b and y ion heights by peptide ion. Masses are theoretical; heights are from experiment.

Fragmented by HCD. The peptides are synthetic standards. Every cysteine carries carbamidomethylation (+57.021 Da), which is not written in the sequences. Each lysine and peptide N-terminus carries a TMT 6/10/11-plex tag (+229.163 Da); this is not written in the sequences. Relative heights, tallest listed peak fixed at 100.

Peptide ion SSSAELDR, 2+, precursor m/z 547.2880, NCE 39
175.119: 100 [y1], 691.346: 60 [b5], 919.457: 46 [b7], 562.303: 25 [b4], 403.230: 24 [y3], 777.374: 13 [y7],
532.273: 12 [y4], 317.202: 10 [b1], 491.266: 10 [b3], 804.430: 10 [b6], 404.234: 9 [b2], 690.342: 6 [y6],
290.146: 5 [y2]

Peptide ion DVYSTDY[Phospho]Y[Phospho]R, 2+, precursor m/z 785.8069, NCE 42
345.197: 100 [b1], 175.119: 51 [y1], 444.266: 44 [b2], 910.436: 41 [b6], 661.178: 28 [y3], 607.329: 26 [b3],
694.361: 10 [b4], 418.149: 9 [y2], 1226.417: 8 [y8], 795.409: 6 [b5], 964.285: 6 [y6], 564.178: 5 [y7++],
776.205: 5 [y4], 1127.348: 4 [y7]

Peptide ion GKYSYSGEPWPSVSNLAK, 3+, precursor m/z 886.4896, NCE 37
714.382: 100 [b9++], 665.856: 96 [b8++], 1044.625: 87 [y8], 447.313: 54 [y2], 761.472: 54 [y5], 1330.704: 49 [b8],
376.276: 39 [y1], 601.335: 23 [b7++], 560.397: 22 [y3], 947.572: 22 [y7], 674.440: 20 [y4], 807.422: 20 [b10++],
572.824: 17 [b6++], 860.540: 16 [y6], 1201.662: 13 [b7], 522.816: 11 [y8++], 529.308: 11 [b5++], 1144.640: 9 [b6],
1327.757: 9 [y10], 447.776: 8 [b4++], 1057.608: 8 [b5], 1613.836: 8 [b10], 644.450: 7 [b2], 894.545: 7 [b4],
1230.704: 7 [y9], 899.464: 5 [b12++], 1427.757: 5 [b9], 404.260: 3 [b3++], 615.856: 3 [y9++], 287.192: 2 [b1],
322.728: 2 [b2++], 855.948: 2 [b11++], 664.382: 1 [y10++], 992.514: 1 [b14++], 1049.536: 1 [b15++]

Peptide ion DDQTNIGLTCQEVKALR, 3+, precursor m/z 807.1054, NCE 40
803.373: 100 [b5], 460.224: 90 [b2], 175.119: 54 [y1], 973.479: 50 [b7], 588.283: 46 [b3], 689.330: 33 [b4],
345.197: 30 [b1], 916.457: 26 [b6], 1503.851: 25 [y11], 1333.746: 21 [y9], 1232.698: 18 [y8], 359.240: 16 [y3],
815.566: 15 [y5], 408.287: 13 [y5++], 1086.563: 13 [b8], 667.377: 11 [y9++], 752.429: 11 [y11++], 944.609: 11 [y6],
1072.668: 11 [y7], 716.498: 10 [y4], 288.203: 7 [y2], 616.853: 7 [y8++], 1123.099: 6 [b16++], 1446.830: 6 [y10],
808.971: 5 [y12++], 536.837: 4 [y7++], 723.919: 4 [y10++], 1031.038: 4 [b14++], 1187.611: 4 [b9], 1616.936: 4 [y12],
358.753: 3 [y4++], 472.808: 3 [y6++], 865.993: 3 [y13++], 980.546: 3 [y15++], 1730.979: 3 [y13], 1038.059: 2 [y16++],
1066.557: 2 [b15++], 1604.742: 2 [b12], 1703.811: 1 [b13], 1832.026: 1 [y14]